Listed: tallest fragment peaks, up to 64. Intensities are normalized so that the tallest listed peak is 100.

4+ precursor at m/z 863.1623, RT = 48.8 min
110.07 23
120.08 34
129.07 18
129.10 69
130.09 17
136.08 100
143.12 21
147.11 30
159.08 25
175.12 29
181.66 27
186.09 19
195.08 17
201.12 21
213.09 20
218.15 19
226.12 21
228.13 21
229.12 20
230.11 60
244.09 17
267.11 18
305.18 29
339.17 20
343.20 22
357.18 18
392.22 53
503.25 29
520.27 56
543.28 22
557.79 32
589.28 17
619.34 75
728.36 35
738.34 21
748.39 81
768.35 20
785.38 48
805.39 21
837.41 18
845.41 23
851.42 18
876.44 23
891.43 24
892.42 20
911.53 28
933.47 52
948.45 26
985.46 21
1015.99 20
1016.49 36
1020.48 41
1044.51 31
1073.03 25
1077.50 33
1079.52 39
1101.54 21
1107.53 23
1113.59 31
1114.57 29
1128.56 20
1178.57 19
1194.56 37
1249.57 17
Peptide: (+57.02)-KDIENQYETQITQIEHEVSSSGQEVQSSAK
Probability correct: 25%
Other candidates: KDIE(+57.02)NQYETQITQIEHEVSSSGQEVQSSAK [25%]; KD(+57.02)IENQYETQITQIEHEVSSSGQEVQSSAK [10%]; another sequence or form [40%]
The peaks do not settle the modification site.
Observed mass: 3448.620 Da
Peak labels (best match):
mz,ion
110.07,imm. H
129.10,y1-H2O
130.09,y1-NH3
136.08,imm. Y
147.11,y1
159.08,internal SA
186.09,internal GQ
201.12,y2-NH3
218.15,y2
228.13,internal VQ
229.12,internal DI
230.11,internal TQ
244.09,internal EN
267.11,internal EH
305.18,y3
339.17,internal IEN-H2O
343.20,internal TQI
357.18,internal IEN
392.22,y4
503.25,y5-NH3
520.27,y5
543.28,b4
589.28,y12-NH3++
619.34,y6
748.39,y7
768.35,b6-NH3
785.38,b6
876.44,y8
892.42,y17-H2O++
933.47,y9
948.45,b7
1015.99,y19++
1016.49,y19++ M+1
1020.48,y10
1077.50,b8
1107.53,y11
1128.56,b18++
1178.57,y22-NH3++
1194.56,y12

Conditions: Source species: Mus musculus. The sample: material: keratinocytes; genotype: Cre-inducible TurboID-MAP3K1 transgenic. Peptides were generated by digestion with trypsin. Instrument and fragmentation method: Orbitrap Eclipse, HCD.